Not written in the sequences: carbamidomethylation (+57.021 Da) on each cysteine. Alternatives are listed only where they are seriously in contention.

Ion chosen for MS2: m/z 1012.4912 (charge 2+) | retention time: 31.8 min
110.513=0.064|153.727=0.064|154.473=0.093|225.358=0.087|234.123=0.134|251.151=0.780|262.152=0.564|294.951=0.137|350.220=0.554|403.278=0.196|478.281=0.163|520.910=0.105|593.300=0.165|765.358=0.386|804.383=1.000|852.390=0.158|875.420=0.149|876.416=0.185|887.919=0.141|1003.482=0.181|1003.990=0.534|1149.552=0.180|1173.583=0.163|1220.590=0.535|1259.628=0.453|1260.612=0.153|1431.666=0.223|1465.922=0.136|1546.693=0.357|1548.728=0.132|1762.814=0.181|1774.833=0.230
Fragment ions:
804.383  y7
251.151  b2
262.152  y2
350.220  b3
1220.590  b12
1003.990  parent-NH3^2
1259.628  y12
765.358  b7
1546.693  y15
1431.666  y14
1003.482  parent-H2O^2
1762.814  b17
1149.552  b11
593.300  b5
478.281  b4
852.390  b8
875.420  y8
Peptide candidates: {"LHVQN[Deamidated]GDSPSLAPQTTDSR": "very high"}
Modified residues: deamidation on N5; Molecular formula: C83H134N26O33; Calculated monoisotopic mass: 2022.9607 Da; Intensity explained: 76%; Taxon: Homo sapiens; Order taken from the database: L1-H2, G6-D7, P9-L11, P13-D17, S18-R19

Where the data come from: The sample derives from Homo sapiens. enzyme=trypsin. These are HCD spectra.